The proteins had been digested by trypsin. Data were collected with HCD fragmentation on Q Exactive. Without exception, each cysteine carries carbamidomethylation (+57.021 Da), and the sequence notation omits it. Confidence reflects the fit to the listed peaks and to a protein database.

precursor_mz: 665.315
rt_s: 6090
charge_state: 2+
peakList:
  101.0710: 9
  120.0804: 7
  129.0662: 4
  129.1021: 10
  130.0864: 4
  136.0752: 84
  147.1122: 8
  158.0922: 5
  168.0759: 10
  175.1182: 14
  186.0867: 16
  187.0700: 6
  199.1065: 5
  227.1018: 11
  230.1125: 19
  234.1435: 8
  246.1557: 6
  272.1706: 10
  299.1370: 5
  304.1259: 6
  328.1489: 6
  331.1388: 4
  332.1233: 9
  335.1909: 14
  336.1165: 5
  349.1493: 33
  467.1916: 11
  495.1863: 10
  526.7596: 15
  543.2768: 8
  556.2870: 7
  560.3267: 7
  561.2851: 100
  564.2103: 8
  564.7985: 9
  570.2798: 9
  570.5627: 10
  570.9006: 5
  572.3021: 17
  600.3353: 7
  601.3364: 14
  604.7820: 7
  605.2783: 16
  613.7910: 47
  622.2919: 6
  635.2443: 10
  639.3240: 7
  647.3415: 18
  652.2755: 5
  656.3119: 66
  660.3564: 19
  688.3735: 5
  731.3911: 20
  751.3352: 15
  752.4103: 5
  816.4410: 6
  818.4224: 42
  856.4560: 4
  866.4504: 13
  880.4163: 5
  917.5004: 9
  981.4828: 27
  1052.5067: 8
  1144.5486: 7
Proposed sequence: QGYYSAVPETSK [0.99]
Elemental formula: C59H88N14O21; Theoretical neutral mass: 1328.6248 Da; Intensity explained: 60%; Bond coverage: 9 of 11; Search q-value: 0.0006; Measured neutral mass: 1328.615 Da; Order taken from the database: Q1-G2, P8-E9
Ion assignments:
m/z 101.0710: a1
m/z 129.1021: y1-H2O
m/z 130.0864: y1-NH3
m/z 136.0752: imm. Y
m/z 147.1122: y1
m/z 158.0922: a2
m/z 168.0759: b2-H2O
m/z 186.0867: b2
m/z 199.1065: internal PE-CO
m/z 227.1018: internal PE
m/z 234.1435: y2
m/z 328.1489: internal PET
m/z 331.1388: b3-H2O
m/z 332.1233: b3-NH3
m/z 335.1909: y3
m/z 349.1493: b3
m/z 495.1863: b4-NH3
m/z 543.2768: y5-H2O
m/z 561.2851: y5
m/z 652.2755: b6-H2O
m/z 656.3119: precursor-H2O++
m/z 660.3564: y6
m/z 731.3911: y7
m/z 751.3352: b7-H2O
m/z 818.4224: y8
m/z 981.4828: y9
m/z 1144.5486: y10